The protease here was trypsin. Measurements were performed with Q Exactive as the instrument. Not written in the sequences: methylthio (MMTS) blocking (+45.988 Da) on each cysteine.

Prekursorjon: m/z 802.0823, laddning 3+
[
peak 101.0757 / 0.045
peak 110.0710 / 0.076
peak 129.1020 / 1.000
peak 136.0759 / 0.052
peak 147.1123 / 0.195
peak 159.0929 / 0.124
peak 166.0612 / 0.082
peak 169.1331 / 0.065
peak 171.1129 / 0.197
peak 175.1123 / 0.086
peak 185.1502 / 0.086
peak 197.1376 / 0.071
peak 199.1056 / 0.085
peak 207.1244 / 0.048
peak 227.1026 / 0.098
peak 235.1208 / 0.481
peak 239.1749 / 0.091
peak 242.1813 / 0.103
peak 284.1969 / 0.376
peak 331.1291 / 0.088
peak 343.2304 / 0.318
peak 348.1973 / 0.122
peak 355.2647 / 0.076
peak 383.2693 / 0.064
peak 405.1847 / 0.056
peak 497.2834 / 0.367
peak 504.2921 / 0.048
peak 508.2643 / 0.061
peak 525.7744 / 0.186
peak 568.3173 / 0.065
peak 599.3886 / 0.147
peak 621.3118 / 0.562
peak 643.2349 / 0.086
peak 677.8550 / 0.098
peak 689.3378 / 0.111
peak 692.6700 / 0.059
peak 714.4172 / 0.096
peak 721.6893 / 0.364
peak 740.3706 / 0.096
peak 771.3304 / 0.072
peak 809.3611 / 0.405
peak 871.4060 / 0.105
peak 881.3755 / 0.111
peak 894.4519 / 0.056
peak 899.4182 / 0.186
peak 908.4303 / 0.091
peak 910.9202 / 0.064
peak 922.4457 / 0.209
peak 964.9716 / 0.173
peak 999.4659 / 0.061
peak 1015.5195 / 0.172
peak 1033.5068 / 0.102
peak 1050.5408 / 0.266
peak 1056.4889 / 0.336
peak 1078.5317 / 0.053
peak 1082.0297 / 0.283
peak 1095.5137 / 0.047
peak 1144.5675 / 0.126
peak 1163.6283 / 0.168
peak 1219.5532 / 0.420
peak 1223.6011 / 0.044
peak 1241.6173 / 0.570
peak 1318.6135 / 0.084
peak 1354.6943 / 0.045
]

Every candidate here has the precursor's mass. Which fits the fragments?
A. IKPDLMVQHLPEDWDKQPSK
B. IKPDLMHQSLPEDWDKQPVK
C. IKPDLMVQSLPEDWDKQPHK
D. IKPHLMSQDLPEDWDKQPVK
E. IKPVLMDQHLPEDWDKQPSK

Answer D: IKPHLMSQDLPEDWDKQPVK. Counting the matched b and y ions gives 4 for A, 16 for B, 4 for C, 18 for D and 4 for E.

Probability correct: 99%
Peak labels:
  110.0710 immonium H
  129.1020 y(1)-H2O
  147.1123 y(1)
  159.0929 immonium W
  343.2304 y(3)
  508.2643 y(8)^2+
  525.7744 b(9)^2+
  599.3886 y(5)
  621.3118 y(10)^2+
  643.2349 internal PEDWD
  677.8550 y(11)^2+
  689.3378 y(17)^3+
  714.4172 y(6)
  721.6893 y(18)^3+
  771.3304 internal PEDWDK
  899.4182 y(15)-H2O^2+
  908.4303 y(15)^2+
  964.9716 y(16)^2+
  1015.5195 y(8)
  1033.5068 y(17)^2+
  1050.5408 b(9)
  1082.0297 y(18)^2+
  1144.5675 y(9)
  1163.6283 b(10)
  1223.6011 y(10)-H2O
  1241.6173 y(10)
  1354.6943 y(11)
Apparently also in the isolation window: VALVYGQMNEPPGAR [z=2] - b(2) 171.1129, b(3) 284.1969, y(5) 497.2834, y(7) 740.3706, y(8) 871.4060, y(9) 999.4659, y(10) 1056.4889, y(11) 1219.5532, y(12) 1318.6135